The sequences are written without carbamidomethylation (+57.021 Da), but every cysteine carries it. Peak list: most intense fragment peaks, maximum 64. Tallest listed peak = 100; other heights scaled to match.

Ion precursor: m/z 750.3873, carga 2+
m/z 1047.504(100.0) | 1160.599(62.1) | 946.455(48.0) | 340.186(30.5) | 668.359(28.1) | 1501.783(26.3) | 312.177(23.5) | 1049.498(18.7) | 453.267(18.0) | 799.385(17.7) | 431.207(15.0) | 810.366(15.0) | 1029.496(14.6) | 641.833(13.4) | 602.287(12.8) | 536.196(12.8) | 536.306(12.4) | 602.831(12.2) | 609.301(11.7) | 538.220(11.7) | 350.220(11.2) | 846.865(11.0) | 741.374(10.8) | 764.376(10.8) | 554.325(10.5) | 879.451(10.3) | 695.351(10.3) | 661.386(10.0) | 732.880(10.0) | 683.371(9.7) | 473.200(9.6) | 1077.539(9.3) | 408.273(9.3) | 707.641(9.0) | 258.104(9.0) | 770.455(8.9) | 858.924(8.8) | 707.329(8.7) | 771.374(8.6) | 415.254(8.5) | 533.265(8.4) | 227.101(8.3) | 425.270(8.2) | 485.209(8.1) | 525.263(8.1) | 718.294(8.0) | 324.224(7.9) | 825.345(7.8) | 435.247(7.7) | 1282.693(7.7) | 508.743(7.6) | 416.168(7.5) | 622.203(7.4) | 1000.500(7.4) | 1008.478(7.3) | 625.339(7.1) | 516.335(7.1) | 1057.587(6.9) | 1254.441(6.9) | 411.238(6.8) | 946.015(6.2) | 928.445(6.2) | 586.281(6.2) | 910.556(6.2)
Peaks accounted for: 312.177 -> y2+ | 668.359 -> y5+ | 799.385 -> y6+ | 946.455 -> y7+ | 1047.504 -> y8+ | 1160.599 -> y9+ | 227.101 -> b2+ | 340.186 -> b3+ | 453.267 -> b4+ | 554.325 -> b5+ | 928.445 -> y7-H2O+ | 1029.496 -> y8-H2O+ | 536.306 -> b5-H2O+ | 683.371 -> b6-H2O+ | 741.374 -> parent-H2O++
Possible peptides:
  (+26.02)-EALLTFMEQVHR 0.85
  another sequence or form 0.15
Calculated monoisotopic mass: 1498.7602 Da
Mass error: -0.1 ppm
Backbone bonds with an ion: 7 of 11
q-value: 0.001
Protein match: Adipocyte enhancer-binding protein 1 (AEBP1, Q8IUX7)
Protein positions: 895-906
Taxon: Homo sapiens
Neutral mass: 1498.760 Da
Order not fixed by the main ion series: E1-A2, E8-V10, H11-R12

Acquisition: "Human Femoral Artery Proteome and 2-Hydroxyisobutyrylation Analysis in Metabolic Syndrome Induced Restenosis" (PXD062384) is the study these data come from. The sample was prepared from Homo sapiens. The proteins underwent trypsin digestion. The instrument in this experiment was timsTOF Pro. Charge deconvolution was applied to those fragments whose charge was readable.